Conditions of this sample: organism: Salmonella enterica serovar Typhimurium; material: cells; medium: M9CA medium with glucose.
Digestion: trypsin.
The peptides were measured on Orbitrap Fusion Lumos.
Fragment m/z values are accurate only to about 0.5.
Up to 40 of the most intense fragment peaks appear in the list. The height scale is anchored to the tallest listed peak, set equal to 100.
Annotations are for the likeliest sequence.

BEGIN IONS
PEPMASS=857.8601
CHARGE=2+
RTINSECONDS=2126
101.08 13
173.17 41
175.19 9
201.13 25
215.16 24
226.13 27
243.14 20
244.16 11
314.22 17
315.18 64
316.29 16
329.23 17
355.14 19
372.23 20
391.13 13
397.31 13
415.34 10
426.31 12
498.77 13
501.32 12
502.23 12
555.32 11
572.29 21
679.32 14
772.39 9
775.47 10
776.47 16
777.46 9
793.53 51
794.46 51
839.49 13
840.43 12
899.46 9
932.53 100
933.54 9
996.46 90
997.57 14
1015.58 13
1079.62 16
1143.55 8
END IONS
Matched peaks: 175.19 y1, 679.32 y5, 899.46 y7, 996.46 y8, 498.77 y8^2, 1143.55 y9, 201.13 b2, 329.23 b3, 572.29 b5, 426.31 b4-17, 555.32 b5-17, 173.17 a2, 415.34 a4, 997.57 y8+i
Peptide call: SIQNEM(+15.99)PGYNEM(+15.99)NR
Confidence: 99%
Not ruled out: -
Formula: C68H107N21O27S2
Calculated monoisotopic mass: 1713.7087 Da
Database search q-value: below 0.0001
Measured neutral mass: 1713.706 Da